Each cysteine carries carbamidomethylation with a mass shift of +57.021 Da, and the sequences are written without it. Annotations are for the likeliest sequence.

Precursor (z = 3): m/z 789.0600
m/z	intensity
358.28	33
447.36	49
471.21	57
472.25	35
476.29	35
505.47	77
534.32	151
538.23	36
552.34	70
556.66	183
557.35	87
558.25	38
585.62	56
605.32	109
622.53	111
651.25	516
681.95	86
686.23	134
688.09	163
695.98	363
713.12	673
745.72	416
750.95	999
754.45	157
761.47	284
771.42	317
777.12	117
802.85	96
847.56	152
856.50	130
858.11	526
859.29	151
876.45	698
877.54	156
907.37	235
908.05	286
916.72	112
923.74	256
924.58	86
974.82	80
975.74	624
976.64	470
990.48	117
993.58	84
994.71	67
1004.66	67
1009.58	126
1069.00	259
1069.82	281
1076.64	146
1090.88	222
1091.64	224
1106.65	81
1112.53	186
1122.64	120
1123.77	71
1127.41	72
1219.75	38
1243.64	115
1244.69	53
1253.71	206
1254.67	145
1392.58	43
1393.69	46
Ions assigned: y3 +YVR(+10.01) at 447.36 | y4 +S at 534.32 | y6 +QV at 761.47 | y7 +D at 876.45 | y9 +HV at 1112.53 | y10 +M at 1243.64 | y10(2+) at 622.53 | y14(2+) at 858.11 | y18(2+) at 1069.00 | y18(3+) at 713.12 | y19(3+) +I at 750.95 | b5 at 552.34 | b9 at 1009.58 | b9(2+) at 505.47 | b10 +L at 1122.64 | b11 +M at 1253.71 | b12(2+) +H at 695.98 | b13(2+) +V at 745.72 | b14(2+) +D at 802.85 | b16(2+) +QV at 916.72 | b19(2+) +SYV at 1090.88 | a7 at 754.45 | b6 or y16(3+) at 651.25 | y15(2+) or b16-18(2+) at 907.37 | y8 or y16(2+) at 975.74 | y7 13C at 877.54 | b10 13C at 1123.77 | y10 13C at 1244.69 | b11 13C at 1254.67
Proposed sequence: DIGEHVMNLLMHVDQVSYVR(+10.01)
Match confidence: 99%
Alternatives: none close
Mods: a heavy SILAC label on R20; Formula: C96[13C]6H163N25[15N]4O31S2; Share of listed intensity explained: 64%; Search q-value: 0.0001; Species: Staphylococcus aureus; Residues the ladder does not order: G3-H5, M7-L9, Q15-V16, Y18-V19

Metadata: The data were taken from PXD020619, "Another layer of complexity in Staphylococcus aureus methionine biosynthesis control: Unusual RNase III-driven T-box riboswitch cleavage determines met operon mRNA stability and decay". The material is from Staphylococcus aureus subsp. aureus str. Newman. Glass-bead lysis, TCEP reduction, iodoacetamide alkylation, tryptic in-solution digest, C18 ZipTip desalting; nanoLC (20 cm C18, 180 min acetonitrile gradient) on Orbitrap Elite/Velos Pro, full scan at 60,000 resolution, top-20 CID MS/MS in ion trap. Recorded for this sample: strain: Newman; material: cells; medium: chemically defined medium without methionine; treatment: methionine addition after methionine deprivation; dose: 10 mM methionine. The protease used was trypsin. The fragment scans are low resolution (about ±0.5 m/z).